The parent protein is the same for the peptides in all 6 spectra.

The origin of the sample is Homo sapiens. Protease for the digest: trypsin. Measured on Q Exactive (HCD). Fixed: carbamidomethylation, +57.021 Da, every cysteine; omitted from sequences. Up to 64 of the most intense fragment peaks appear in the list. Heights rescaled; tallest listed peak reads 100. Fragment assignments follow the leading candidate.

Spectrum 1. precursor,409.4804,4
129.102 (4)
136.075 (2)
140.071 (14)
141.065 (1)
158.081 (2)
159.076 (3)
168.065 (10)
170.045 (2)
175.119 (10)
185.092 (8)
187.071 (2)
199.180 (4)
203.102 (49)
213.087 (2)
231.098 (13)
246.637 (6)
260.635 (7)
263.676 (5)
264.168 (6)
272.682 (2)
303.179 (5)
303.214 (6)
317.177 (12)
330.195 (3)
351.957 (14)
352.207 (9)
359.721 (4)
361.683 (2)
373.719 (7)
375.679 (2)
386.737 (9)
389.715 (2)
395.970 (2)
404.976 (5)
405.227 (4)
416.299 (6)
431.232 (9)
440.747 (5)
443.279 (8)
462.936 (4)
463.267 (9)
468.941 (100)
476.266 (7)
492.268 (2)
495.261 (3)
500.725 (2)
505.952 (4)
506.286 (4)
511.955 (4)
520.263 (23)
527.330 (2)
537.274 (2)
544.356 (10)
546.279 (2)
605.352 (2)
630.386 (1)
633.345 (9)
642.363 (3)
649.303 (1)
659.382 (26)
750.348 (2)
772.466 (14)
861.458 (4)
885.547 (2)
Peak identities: y1 (175.119), a2 (203.102), b2-H2O (213.087), b2 (231.098), y4-NH3^2+ (264.168), y4^2+ (272.682), y2 (303.214), y5^2+ (330.195), y11^4+ (351.957), y11^4+ isotope (352.207), b6^2+ (375.679), y6^2+ (386.737), p-H2O^4+ (404.976), p-NH3^4+ (405.227), y3 (416.299), y7^2+ (443.279), y11^3+ (468.941), y12^3+ (511.955), internal PREH (520.263), y4-NH3 (527.330), b9-H2O^2+ (537.274), y4 (544.356), b9^2+ (546.279), internal PREHL (633.345), y5-NH3 (642.363), y5 (659.382), b6 (750.348), y6 (772.466), y7 (885.547)
Plausible peptides:
#1 TEPREHLLDQLKR: 0.99

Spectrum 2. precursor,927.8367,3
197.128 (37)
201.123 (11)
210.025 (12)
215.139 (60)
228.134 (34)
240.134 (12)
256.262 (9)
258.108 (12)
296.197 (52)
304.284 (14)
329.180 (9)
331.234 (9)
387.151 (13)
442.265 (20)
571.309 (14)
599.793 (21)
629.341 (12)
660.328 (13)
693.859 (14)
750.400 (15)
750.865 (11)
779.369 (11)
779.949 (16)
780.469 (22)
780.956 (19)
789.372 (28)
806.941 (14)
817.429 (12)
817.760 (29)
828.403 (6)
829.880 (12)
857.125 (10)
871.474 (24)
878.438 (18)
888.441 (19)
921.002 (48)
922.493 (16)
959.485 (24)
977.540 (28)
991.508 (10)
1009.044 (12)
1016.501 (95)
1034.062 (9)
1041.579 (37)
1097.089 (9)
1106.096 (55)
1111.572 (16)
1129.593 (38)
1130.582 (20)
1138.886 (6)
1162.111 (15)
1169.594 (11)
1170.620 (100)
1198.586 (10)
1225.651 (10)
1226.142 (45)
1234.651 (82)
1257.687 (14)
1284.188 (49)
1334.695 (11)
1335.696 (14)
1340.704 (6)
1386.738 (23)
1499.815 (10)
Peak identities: b2-H2O (197.128), internal TV (201.123), b2 (215.139), internal VQ (228.134), internal QE (258.108), b3-H2O (296.197), internal TVQ (329.180), internal QEE (387.151), b4 (442.265), b5 (571.309), y11^2+ (629.341), y5 (660.328), y12^2+ (693.859), y13^2+ (750.400), y6 (789.372), y14^2+ (806.941), b7 (828.403), y15^2+ (871.474), y7 (888.441), y16^2+ (921.002), y8 (959.485), y17^2+ (977.540), y9 (1016.501), y18^2+ (1041.579), y19-H2O^2+ (1097.089), y19^2+ (1106.096), y10-H2O (1111.572), y10 (1129.593), y20-NH3^2+ (1162.111), b10 (1169.594), y20^2+ (1170.620), y21-H2O^2+ (1225.651), y21-NH3^2+ (1226.142), y21^2+ (1234.651), y11 (1257.687), y22^2+ (1284.188), y23^2+ (1334.695), y12 (1386.738), y13 (1499.815)
Plausible peptides:
#1 LTVQEEQIVELIEKIGAVEEELNR: 0.99

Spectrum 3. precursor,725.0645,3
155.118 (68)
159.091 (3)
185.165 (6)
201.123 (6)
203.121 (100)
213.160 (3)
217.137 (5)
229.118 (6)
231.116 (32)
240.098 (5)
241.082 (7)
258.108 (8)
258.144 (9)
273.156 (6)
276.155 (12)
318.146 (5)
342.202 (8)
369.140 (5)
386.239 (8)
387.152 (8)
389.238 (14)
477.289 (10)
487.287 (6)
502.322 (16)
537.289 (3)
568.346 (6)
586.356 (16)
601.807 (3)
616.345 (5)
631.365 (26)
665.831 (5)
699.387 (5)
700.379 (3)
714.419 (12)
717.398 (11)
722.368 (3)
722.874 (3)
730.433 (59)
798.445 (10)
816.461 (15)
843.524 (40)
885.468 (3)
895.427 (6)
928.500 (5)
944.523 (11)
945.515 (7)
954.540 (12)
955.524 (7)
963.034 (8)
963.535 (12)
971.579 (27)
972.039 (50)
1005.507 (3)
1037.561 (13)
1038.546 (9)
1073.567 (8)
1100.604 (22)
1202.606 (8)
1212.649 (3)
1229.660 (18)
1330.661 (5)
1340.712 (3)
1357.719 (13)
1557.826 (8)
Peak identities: internal IV-CO (185.165), internal TV (201.123), a2 (203.121), internal IV (213.160), internal VE (229.118), b2 (231.116), internal QE-H2O (240.098), internal QE (258.108), y2-H2O (258.144), internal SGK (273.156), y2 (276.155), b3 (318.146), internal IVE (342.202), internal QEE-H2O (369.140), internal SGKL (386.239), internal QEE (387.152), y3 (389.238), y8-H2O^2+ (477.289), y4 (502.322), b10^2+ (537.289), b11^2+ (601.807), b6 (616.345), y5 (631.365), b12^2+ (665.831), b7-H2O (699.387), b7-NH3 (700.379), b7 (717.398), b13^2+ (722.368), b13^2+ isotope (722.874), y6 (730.433), b8-H2O (798.445), b8 (816.461), y7 (843.524), b9 (944.523), y8-NH3 (954.540), y17-H2O^2+ (963.034), y17-NH3^2+ (963.535), y8 (971.579), y17^2+ (972.039), y18^2+ (1037.561), b10 (1073.567), y9 (1100.604), b11 (1202.606), y10-NH3 (1212.649), y10 (1229.660), b12 (1330.661), y11-NH3 (1340.712), y11 (1357.719), y13 (1557.826)
Plausible peptides:
#1 VMSGKLTVQEEQIVELIEK: 0.99

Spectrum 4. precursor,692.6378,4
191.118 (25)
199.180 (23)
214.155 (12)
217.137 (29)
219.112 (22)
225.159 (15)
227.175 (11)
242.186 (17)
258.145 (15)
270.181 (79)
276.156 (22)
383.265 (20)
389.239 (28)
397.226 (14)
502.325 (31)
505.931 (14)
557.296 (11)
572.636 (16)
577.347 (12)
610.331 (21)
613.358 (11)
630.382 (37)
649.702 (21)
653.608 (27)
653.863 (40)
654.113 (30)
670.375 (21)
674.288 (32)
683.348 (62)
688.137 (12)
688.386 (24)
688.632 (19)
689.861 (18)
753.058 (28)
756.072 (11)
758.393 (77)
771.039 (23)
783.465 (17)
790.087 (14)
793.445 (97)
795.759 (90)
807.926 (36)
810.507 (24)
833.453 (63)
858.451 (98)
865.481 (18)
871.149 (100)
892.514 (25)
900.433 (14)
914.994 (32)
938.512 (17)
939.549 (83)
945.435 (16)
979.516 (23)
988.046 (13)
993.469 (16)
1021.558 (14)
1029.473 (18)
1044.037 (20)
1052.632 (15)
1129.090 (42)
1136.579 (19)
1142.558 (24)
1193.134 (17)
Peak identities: internal II-CO (199.180), internal II (227.175), a3 (242.186), y2-H2O (258.145), b3 (270.181), y2 (276.156), b4 (383.265), y3 (389.239), y6^2+ (397.226), y4 (502.325), y12^3+ (505.931), y14^3+ (572.636), b11^2+ (577.347), y15^3+ (610.331), y5-NH3 (613.358), y5 (630.382), p-H2O^4+ (688.137), p-NH3^4+ (688.386), p-NH3^4+ isotope (688.632), y11^2+ (689.861), y19^3+ (753.058), b20^3+ (756.072), y12^2+ (758.393), y6 (793.445), y20^3+ (795.759), y13^2+ (807.926), b8 (810.507), y21^3+ (833.453), y14^2+ (858.451), b16-NH3^2+ (865.481), y22^3+ (871.149), y7 (892.514), y15^2+ (914.994), b17^2+ (938.512), b9 (939.549), y16^2+ (979.516), b18^2+ (988.046), y8 (1021.558), y17^2+ (1044.037), b10 (1052.632), y19^2+ (1129.090), y9 (1136.579), y20^2+ (1193.134)
Plausible peptides:
#1 GVIIKGLEEITVHNKDEVYQILEK: 0.99

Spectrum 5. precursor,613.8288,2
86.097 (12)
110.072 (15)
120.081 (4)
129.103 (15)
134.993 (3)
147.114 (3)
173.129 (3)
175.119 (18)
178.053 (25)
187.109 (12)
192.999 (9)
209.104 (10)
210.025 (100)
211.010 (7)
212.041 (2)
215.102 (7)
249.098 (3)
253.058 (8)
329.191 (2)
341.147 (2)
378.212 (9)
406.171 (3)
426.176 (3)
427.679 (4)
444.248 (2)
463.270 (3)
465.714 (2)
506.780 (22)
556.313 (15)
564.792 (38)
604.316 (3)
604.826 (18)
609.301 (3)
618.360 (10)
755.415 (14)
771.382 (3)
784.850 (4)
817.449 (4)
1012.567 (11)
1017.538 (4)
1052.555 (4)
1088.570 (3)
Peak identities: L/I immonium (86.097), H immonium (110.072), y1 (175.119), a2 (187.109), b2 (215.102), b4-H2O (341.147), y6^2+ (378.212), internal SKLD (444.248), y8^2+ (463.270), y9^2+ (506.780), y10^2+ (556.313), p-H2O^2+ (604.826), b6 (609.301), y5 (618.360), y6 (755.415), y9 (1012.567), b10 (1052.555)
Plausible peptides:
#1 DVSGLHSKLDR: 0.99

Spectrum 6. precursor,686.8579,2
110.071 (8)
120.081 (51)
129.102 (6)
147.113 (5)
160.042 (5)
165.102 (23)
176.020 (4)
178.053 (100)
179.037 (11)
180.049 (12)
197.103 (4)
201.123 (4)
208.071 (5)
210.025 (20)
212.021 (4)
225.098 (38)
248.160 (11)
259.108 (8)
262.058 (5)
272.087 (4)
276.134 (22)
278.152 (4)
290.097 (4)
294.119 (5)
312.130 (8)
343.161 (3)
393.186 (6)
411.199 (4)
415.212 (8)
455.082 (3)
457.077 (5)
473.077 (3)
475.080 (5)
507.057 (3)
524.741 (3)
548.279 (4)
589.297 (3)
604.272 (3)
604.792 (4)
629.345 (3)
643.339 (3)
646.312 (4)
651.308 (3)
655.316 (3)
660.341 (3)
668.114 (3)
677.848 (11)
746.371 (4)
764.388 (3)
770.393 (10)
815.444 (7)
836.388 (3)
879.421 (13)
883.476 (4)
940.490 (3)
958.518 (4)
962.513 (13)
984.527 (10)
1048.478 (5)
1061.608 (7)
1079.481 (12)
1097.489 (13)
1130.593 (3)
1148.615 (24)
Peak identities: H immonium (110.071), F immonium (120.081), y1-H2O (129.102), y1 (147.113), a2 (197.103), b2 (225.098), y2 (278.152), b3-H2O (294.119), b3 (312.130), b4-H2O (393.186), b4 (411.199), y3 (415.212), b10^2+ (548.279), b11-H2O^2+ (604.792), y5 (629.345), y11^2+ (643.339), p-H2O^2+ (677.848), y7 (815.444), b9-H2O (940.490), y8 (962.513), y10-H2O (1130.593), y10 (1148.615)
Plausible peptides:
#1 SHSVFSVTIHMK: 0.99

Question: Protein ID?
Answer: Kinesin-like protein KIF11 (KIF11, P52732).

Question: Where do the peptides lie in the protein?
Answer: GVIIKGLEEITVHNKDEVYQILEK (193-216), SHSVFSVTIHMK (235-246), VMSGKLTVQEEQIVELIEK (407-425), LTVQEEQIVELIEKIGAVEEELNR (412-435), DVSGLHSKLDR (509-519), TEPREHLLDQLKR (941-953).

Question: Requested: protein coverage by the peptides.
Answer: Coverage: 89 of 1056 residues, 8%.